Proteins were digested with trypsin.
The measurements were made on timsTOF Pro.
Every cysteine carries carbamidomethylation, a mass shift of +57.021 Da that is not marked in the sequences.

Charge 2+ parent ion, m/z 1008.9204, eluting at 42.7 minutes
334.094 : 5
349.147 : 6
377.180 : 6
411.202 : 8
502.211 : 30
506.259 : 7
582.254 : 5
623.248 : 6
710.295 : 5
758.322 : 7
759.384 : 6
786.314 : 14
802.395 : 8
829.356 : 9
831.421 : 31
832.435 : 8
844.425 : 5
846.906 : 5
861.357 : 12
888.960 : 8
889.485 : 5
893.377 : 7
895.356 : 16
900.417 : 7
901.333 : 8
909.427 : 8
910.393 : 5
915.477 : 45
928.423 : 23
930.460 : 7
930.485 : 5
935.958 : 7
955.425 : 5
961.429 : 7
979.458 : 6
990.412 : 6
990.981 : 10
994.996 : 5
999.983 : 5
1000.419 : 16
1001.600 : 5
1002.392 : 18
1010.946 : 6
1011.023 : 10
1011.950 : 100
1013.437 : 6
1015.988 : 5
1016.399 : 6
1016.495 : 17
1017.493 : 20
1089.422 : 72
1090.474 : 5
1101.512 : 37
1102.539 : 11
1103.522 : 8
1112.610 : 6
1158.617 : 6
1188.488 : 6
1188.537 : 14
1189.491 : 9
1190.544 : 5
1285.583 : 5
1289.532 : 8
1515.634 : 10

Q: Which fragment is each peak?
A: 377.18 [y3 +SDR], 623.25 [y5 +DM], 786.31 [y6 +Y], 901.33 [y7 +D], 1002.39 [y8 +T], 1089.42 [y9 +S], 1188.49 [y10 +V], 1289.53 [y11 +T], 1515.63 [y13 +PE], 758.32 [y13^2+], 895.36 [y15^2+ +CN], 502.21 [b4], 829.36 [b7 +PET], 928.42 [b8 +V], 710.30 [b6-18]

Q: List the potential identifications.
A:
- LNCNPETVSTDYDMSDR, 0.99

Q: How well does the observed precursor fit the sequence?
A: We calculate m/z 1008.9173, so the error is +3.1 ppm.

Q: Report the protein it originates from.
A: Dihydroorotase (EDS130_LOCUS7999, A0A813WY24, Adineta ricciae), residues 981 to 997; number of other genes with the same peptide: 9.

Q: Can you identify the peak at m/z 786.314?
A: The ion at m/z 786.314 is y6, corresponding to the last 6 residues (YDMSDR), charge 1+.